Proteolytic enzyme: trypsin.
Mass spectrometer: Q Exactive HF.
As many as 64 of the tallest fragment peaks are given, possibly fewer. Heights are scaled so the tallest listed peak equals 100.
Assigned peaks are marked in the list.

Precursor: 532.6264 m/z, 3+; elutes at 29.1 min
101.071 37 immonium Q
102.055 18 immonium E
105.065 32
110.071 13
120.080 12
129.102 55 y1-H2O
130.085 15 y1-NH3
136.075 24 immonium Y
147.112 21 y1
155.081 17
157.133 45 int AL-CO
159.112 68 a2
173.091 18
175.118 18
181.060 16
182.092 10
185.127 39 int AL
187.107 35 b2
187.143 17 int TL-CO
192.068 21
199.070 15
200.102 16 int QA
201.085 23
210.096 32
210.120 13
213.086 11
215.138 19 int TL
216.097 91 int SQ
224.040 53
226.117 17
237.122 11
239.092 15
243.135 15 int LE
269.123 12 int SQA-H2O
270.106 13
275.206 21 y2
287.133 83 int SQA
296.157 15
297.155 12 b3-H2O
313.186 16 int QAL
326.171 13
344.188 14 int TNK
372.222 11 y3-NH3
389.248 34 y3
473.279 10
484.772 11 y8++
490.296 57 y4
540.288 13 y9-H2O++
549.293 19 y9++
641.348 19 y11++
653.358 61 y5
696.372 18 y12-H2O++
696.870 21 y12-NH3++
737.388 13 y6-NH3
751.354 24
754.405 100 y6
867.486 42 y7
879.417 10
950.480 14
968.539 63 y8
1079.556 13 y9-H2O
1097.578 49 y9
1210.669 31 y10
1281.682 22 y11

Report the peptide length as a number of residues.
It has 14 residues.

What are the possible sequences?
1. VSQALETLTYTNKK, 99%

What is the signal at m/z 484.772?
m/z 484.772: y8++, the last 8 residues (TLTYTNKK), charge 2+.

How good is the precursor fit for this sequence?
Error in ppm: +0.5 (calculated m/z 532.6262).